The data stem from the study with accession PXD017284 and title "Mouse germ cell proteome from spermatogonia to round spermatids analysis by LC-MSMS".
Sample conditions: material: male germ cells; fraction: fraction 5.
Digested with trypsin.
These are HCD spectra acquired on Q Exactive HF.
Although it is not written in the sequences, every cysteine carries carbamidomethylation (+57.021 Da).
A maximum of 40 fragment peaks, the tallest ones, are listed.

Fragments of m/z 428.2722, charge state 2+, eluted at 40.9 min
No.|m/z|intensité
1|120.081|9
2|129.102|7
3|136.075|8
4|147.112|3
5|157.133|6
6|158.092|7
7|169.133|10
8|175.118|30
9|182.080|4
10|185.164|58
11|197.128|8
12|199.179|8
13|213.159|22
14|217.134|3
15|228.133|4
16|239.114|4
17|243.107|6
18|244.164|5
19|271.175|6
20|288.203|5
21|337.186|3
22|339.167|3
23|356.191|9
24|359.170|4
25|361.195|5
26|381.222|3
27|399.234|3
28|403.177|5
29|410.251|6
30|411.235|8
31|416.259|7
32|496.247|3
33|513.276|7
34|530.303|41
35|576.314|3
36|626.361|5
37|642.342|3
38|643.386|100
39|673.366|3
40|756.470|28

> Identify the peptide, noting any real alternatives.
{"VLLNQLR": "99%"}

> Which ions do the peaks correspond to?
175.118  y1
288.203  y2
416.259  y3
530.303  y4
643.386  y5
756.470  y6
213.159  b2
158.092  y1-NH3
271.175  y2-NH3
399.234  y3-NH3
513.276  y4-NH3
626.361  y5-NH3
185.164  a2
228.133  int. LN
243.107  int. NQ
356.191  int. LNQ

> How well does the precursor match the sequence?
The error is -4.6 ppm, given a calculated m/z of 428.2742.

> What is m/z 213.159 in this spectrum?
m/z 213.159, ion b2, the first 2 residues (VL), charge 1+.

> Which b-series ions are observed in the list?
b2.

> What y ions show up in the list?
y1, y2, y3, y4, y5 and y6.